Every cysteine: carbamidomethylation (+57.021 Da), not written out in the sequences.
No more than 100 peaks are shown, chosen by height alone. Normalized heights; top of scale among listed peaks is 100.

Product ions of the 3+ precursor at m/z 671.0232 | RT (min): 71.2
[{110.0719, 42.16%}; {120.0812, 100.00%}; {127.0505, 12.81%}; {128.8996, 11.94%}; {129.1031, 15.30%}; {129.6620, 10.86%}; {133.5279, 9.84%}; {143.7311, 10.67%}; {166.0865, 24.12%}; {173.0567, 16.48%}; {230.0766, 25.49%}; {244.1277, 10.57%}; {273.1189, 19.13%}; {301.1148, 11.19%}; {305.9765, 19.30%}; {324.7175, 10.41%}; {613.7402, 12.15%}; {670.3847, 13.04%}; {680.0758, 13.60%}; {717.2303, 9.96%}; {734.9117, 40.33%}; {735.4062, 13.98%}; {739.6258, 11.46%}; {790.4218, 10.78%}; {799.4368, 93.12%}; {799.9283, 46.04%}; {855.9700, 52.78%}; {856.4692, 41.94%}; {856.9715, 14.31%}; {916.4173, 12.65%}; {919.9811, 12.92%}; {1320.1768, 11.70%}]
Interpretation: N[Deamidated]GGALEELIRELTASHATK (probable)
PTMs: deamidation on N1; Chemical formula: C85H143N25O31; Monoisotopic mass: 2010.0382 Da; Source protein: Dehydrogenase/reductase SDR family member 7B (DHRS7B, Q6IAN0); Location: 85-103; Protein's organism: Homo sapiens; Measured neutral mass: 2010.048 Da
Marked peaks: 110.0719 -> immonium H | 129.1031 -> y1-H2O | 173.0567 -> b2 | 230.0766 -> b3 | 273.1189 -> a4 | 301.1148 -> b4 | 734.9117 -> y13^2 | 790.4218 -> y14-H2O^2 | 799.4368 -> y14^2 | 855.9700 -> y15^2 | 856.4692 -> y15^2 isotope | 856.9715 -> y15^2 2nd isotope

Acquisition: The sample was sourced from Homo sapiens. The sample: run type: fraction series; material: kidney cortex biopsy, pooled; fraction: gel slice 17. Protease used: trypsin. Note that the instrument was Q Exactive HF.